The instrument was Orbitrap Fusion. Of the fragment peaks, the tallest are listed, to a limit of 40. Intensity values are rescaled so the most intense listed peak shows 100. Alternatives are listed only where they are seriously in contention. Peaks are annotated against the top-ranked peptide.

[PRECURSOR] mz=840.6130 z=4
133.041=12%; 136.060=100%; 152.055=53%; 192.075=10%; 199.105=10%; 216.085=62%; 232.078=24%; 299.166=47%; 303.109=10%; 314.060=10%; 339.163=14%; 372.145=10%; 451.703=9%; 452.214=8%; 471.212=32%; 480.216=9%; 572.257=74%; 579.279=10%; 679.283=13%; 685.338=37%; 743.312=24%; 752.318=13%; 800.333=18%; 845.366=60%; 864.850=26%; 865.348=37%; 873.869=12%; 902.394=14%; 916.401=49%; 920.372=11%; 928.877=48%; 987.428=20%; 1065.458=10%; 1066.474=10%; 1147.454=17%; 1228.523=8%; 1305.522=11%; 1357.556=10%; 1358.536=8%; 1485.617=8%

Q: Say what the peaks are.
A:
- 299.166: y_2+ +NR[Label:13C(6)15N(4)]
- 471.212: y_4+ +GD
- 572.257: y_5+ +T
- 685.338: y_6+ +I
- 845.366: y_7+ +C[Carbamidomethyl]
- 916.401: y_8+ +A
- 987.428: y_9+ +A
- 1147.454: y_10+ +C[Carbamidomethyl]
- 1305.522: y_12+ +GT
- 752.318: y_14++ +PT
- 480.216: b_5+
- 579.279: b_6+ +V
- 902.394: b_9+ +DAH
- 451.703: b_9++
- 1065.458: b_10+ +Y
- 1228.523: b_11+ +Y
- 1357.556: b_12+ +E
- 679.283: b_12++
- 1485.617: b_13+ +Q
- 743.312: b_13++
- 800.333: b_14++ +N
- 864.850: b_15++ +E
- 928.877: b_16++ +Q
- 920.372: b_16-NH3++
- 452.214: a_5+
- 199.105: PT internal
- 303.109: C[Carbamidomethyl]AA internal
- 372.145: EQN internal
- 133.041: immonium C(cam)
- 865.348: b_15++ 13C
- 1066.474: b_10+ 13C

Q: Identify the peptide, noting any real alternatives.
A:
1) AAEAHVDAHYYEQNEQPTGTC[Carbamidomethyl]AAC[Carbamidomethyl]ITGDNR[Label:13C(6)15N(4)]: 0.99

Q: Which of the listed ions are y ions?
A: y2, y4, y5, y6, y7, y8, y9, y10, y12 and y14.

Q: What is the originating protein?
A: Adenosine kinase (ADK, P55263), residues 120 to 149.